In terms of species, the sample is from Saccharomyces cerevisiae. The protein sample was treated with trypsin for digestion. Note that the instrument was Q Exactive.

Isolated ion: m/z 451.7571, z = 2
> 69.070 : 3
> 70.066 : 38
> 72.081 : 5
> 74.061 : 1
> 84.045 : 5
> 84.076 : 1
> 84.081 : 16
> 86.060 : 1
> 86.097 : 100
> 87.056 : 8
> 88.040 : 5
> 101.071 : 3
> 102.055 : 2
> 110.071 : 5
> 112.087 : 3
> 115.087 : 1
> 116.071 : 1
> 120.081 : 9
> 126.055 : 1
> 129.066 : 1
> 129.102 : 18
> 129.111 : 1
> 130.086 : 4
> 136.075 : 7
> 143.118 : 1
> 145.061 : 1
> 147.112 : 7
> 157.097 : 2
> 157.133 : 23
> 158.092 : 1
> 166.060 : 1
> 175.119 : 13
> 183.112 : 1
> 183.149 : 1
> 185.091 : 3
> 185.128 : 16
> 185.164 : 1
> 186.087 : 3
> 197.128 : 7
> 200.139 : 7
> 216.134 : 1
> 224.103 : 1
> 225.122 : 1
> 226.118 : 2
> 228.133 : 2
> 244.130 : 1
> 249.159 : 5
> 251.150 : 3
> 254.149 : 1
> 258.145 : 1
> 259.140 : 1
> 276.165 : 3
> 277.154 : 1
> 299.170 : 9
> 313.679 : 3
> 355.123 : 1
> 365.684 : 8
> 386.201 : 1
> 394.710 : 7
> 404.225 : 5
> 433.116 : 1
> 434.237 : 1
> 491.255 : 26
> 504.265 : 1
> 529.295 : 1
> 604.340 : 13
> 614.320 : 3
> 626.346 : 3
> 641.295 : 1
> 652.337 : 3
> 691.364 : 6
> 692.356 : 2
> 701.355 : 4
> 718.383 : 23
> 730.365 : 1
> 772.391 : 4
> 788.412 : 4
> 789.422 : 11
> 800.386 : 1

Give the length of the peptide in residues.
It contains 8 residues.

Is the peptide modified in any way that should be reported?
No.

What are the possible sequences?
LANLSQTR - near certain

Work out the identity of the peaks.
74.061 immonium T; 84.045 immonium Q-17; 86.097 immonium L/I; 87.056 immonium N; 101.071 immonium Q; 112.087 immonium R-17; 157.133 a2; 158.092 y1-17; 175.119 y1; 185.128 b2; 186.087 internal AN; 200.139 internal NL-28; 228.133 internal NL; 259.140 y2-17; 276.165 y2; 299.170 b3; 386.201 internal ANLS; 404.225 y3; 491.255 y4; 604.340 y5; 701.355 y6-17; 718.383 y6; 772.391 y7-17; 789.422 y7

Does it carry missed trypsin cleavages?
None were missed.

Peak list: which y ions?
y1, y2, y3, y4, y5, y6 and y7.